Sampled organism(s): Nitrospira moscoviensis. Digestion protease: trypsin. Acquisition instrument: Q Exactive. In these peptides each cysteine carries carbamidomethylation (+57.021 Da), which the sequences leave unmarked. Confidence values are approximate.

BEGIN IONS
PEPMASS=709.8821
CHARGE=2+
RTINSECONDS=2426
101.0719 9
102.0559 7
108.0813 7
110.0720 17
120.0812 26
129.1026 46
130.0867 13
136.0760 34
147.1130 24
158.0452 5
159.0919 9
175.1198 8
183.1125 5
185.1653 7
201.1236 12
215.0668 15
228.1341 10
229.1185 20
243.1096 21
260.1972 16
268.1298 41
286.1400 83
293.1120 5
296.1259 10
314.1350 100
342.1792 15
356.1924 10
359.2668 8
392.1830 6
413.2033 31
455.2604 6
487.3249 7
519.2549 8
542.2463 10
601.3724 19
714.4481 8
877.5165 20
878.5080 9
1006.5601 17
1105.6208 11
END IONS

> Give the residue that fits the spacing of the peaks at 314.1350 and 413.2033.
The peaks are 99.0683 apart, matching valine (V) with residue mass 99.0684.

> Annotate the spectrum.
147.1130 y1 +K; 260.1972 y2 +L; 359.2668 y3 +V; 487.3249 y4 +Q; 601.3724 y5 +N; 714.4481 y6 +L; 877.5165 y7 +Y; 1006.5601 y8 +E; 1105.6208 y9 +V; 158.0452 b1 +(+27.99)-E; 215.0668 b2 +G; 314.1350 b3 +V; 413.2033 b4 +V; 542.2463 b5 +E; 129.1026 y1-H2O; 130.0867 y1-NH3; 296.1259 b3-H2O; 286.1400 a3; 201.1236 internal VE-CO; 228.1341 internal LN; 229.1185 internal VE; 243.1096 internal NQ; 293.1120 internal EY; 342.1792 internal NQV; 356.1924 internal LNQ; 392.1830 internal VEY; 455.2604 internal LNQV; 519.2549 internal YLNQ; 101.0719 immonium Q; 102.0559 immonium E; 136.0760 immonium Y

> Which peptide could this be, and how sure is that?
(+27.99)-EGVVEYLNQVLK
Probability correct: 0.90
Could also be: nothing close

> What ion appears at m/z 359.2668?
m/z 359.2668 is y3: the last 3 residues (VLK), charge 1+.